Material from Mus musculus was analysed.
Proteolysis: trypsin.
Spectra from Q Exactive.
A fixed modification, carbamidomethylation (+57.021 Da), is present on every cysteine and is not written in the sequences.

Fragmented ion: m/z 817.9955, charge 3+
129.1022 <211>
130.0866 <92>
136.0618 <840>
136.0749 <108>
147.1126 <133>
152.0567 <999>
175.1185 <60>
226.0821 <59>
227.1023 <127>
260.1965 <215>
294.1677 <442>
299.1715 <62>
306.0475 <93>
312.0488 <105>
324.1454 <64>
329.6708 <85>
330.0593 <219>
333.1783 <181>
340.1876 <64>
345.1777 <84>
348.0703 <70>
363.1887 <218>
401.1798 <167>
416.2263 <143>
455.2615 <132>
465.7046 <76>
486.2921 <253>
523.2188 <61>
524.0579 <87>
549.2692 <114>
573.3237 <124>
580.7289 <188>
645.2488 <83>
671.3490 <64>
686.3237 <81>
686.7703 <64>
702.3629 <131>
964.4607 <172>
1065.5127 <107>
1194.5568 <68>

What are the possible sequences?
RHS(+79.97)WHDEDDETFDESPELK
Match probability: 99%

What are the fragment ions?
147.11	y1
260.20	y2
486.29	y4
573.32	y5
702.36	y6
964.46	y8
1065.51	y9
1194.56	y10
294.17	b2
129.10	y1-H2O
130.09	y1-NH3
363.19	b3-H3PO4
549.27	b4-H3PO4
686.32	b5-H3PO4
401.18	b6-H3PO4++
465.70	b7-H3PO4++
523.22	b8-H3PO4++
580.73	b9-H3PO4++
645.25	b10-H3PO4++
227.10	int(PE)
324.15	int(WH)
340.19	int(PEL)

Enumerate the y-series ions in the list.
y1, y2, y4, y5, y6, y8, y9 and y10.